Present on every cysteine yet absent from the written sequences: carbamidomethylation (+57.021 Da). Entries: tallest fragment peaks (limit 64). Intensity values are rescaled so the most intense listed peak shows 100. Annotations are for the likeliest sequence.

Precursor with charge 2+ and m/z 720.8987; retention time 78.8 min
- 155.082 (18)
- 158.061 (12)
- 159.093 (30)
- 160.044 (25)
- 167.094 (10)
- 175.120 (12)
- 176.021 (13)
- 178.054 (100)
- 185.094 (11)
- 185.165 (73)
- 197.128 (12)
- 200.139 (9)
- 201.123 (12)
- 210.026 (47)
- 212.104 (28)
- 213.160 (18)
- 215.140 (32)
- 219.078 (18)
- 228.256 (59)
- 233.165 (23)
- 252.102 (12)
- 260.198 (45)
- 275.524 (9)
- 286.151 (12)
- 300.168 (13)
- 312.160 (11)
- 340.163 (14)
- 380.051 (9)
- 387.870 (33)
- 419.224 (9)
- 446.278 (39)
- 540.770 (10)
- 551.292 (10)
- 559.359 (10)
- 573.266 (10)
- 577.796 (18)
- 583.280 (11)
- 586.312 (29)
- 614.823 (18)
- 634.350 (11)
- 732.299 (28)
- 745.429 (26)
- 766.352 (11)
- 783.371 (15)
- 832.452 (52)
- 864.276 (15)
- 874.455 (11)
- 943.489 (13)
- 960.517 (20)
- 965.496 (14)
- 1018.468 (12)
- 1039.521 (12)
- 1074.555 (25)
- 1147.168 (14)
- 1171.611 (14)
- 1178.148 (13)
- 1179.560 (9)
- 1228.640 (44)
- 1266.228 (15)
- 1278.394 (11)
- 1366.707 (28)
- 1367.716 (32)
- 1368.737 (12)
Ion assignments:
m/z 260.20: y2 +IK
m/z 446.28: y3 +W
m/z 559.36: y4 +L
m/z 745.43: y6 +GE
m/z 832.45: y7 +S
m/z 960.52: y8 +Q
m/z 1074.56: y9 +N
m/z 1171.61: y10 +P
m/z 586.31: y10 2+
m/z 1228.64: y11 +G
m/z 614.82: y11 2+
m/z 213.16: b2 +VL
m/z 943.49: y8-NH3
m/z 577.80: y10-NH3 2+
m/z 185.17: a2
m/z 340.16: int. PNQ
m/z 159.09: imm(W)
Ranking:
- VLGPNQSGELWIK | 0.50
- VLGPNQSGEIWIK | 0.50
I/L variants: identical fragment masses.
Observed mass: 1439.783 Da

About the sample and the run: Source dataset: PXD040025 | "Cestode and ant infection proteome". Species of origin: Temnothorax nylanderi. Proteins were cut into peptides with trypsin. Instrument = Q Exactive HF; fragmentation = HCD.